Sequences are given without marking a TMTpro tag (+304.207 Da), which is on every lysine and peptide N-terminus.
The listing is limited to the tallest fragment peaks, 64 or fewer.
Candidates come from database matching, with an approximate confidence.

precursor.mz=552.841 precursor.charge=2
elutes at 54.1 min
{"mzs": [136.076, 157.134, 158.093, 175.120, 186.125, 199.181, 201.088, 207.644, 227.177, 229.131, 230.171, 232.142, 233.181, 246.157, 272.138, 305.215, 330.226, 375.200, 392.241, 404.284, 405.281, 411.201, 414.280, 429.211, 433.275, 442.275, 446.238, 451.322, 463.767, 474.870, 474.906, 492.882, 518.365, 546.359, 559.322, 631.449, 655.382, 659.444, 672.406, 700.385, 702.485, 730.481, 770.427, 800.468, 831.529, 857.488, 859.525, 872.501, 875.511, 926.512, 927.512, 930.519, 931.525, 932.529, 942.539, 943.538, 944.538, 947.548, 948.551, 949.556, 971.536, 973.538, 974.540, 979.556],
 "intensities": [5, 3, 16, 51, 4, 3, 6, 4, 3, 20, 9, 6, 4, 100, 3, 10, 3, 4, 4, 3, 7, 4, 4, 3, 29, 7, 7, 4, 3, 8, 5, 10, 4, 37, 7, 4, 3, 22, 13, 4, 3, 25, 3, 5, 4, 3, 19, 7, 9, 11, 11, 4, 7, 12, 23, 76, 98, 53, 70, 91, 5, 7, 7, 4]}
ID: QLIAEAR
Probability correct: 99%
Molecular formula: C42[13C]7H86N12[15N]2O14; Explained intensity: 39%; Source protein: EH domain-binding protein 1 (Ehbp1, Q69ZW3); Protein positions: 874-880; Organism: Mus musculus; Order not shown by the fragments: none
Annotated peaks:
175.120: y1
246.157: y2
375.200: y3
446.238: y4
559.322: y5
672.406: y6
433.275: b1
546.359: b2
659.444: b3
730.481: b4
859.525: b5
158.093: y1-NH3
229.131: y2-NH3
429.211: y4-NH3
655.382: y6-NH3
405.281: a1
518.365: a2
631.449: a3
702.485: a4
831.529: a5
305.215: whole tag

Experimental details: The sample was obtained from Mus musculus. Recorded for this sample: run type: fraction series; material: hippocampus; fraction: 40. The protease here was trypsin. Data were collected with HCD fragmentation on Orbitrap Exploris 480.